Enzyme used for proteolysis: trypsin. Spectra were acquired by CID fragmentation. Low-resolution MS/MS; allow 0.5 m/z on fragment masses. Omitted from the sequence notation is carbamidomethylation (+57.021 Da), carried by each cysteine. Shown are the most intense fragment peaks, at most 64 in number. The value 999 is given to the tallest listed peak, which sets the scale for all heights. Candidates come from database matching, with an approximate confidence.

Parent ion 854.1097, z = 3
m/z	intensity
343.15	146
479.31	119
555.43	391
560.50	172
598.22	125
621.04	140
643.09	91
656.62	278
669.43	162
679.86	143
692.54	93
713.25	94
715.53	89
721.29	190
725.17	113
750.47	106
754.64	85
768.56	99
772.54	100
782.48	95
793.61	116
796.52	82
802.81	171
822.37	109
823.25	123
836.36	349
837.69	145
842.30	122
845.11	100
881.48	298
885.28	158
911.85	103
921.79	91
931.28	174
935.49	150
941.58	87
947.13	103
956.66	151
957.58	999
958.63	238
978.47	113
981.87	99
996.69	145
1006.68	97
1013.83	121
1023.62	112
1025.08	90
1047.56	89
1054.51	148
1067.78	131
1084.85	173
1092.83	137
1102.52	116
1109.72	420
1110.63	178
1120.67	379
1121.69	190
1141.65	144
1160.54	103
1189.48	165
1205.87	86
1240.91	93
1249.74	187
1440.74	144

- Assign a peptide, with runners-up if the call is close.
  IEIQNALVDLMAEYPFQEISTK(+8) [confident, 99%]

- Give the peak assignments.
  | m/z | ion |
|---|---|
| 957.58 | y8 |
| 1109.72 | b10 or b19(2+) |
| 555.43 | b10(2+) |
| 1120.67 | y9 |
| 656.62 | b12(2+) |
| 958.63 | y8 isotope |
| 1121.69 | y9 isotope |
| 721.29 | b13(2+) |
| 1249.74 | y10 |
| 669.43 | b6 |
| 343.15 | y3 |
| 996.69 | b9 |
| 1440.74 | b13 |
| 621.04 | b11(2+) |
| 479.31 | y8(2+) |
| 793.61 | b14-H2O(2+) |
| 782.48 | b7 |

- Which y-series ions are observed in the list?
  y3, y8, y9 and y10.